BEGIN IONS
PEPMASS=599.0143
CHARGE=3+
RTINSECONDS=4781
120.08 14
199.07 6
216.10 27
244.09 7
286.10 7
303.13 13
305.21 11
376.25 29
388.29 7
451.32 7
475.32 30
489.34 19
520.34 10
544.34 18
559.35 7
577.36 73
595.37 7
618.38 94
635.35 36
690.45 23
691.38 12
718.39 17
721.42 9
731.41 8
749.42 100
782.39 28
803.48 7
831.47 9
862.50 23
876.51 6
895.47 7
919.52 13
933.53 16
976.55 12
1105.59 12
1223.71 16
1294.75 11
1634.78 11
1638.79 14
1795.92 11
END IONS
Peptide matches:
- [+304.2071]-AIEMLGGELGS[-18.0106]K[+304.2071]: 0.90
Theoretical neutral mass: 1794.0207 Da
Intensity explained: 61%
Protein: Fumarate hydratase, mitochondrial (Fh, P14408)
Residues: 158-169
Neutral mass: 1794.021 Da
Identified fragments:
* 244.09 = int(GGE)
* 305.21 = intact tag
* 376.25 = b1
* 451.32 = y1
* 489.34 = b2
* 520.34 = y2
* 559.35 = y3-H2O
* 577.36 = y3
* 618.38 = b3
* 690.45 = y4
* 721.42 = a4
* 731.41 = b4-H2O
* 749.42 = b4
* 862.50 = b5
* 876.51 = y6
* 919.52 = b6
* 933.53 = y7
* 976.55 = b7
* 1105.59 = b8

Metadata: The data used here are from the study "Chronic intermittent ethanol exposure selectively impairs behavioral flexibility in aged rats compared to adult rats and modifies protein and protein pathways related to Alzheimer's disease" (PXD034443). Source species: Rattus norvegicus. Experimental condition: material: hippocampus; time: aged (70 weeks old at start); tmt mix: ethanol gavage and water gavage rats; fraction: 6. Proteins were proteolysed with trypsin. Data acquired on Q Exactive HF.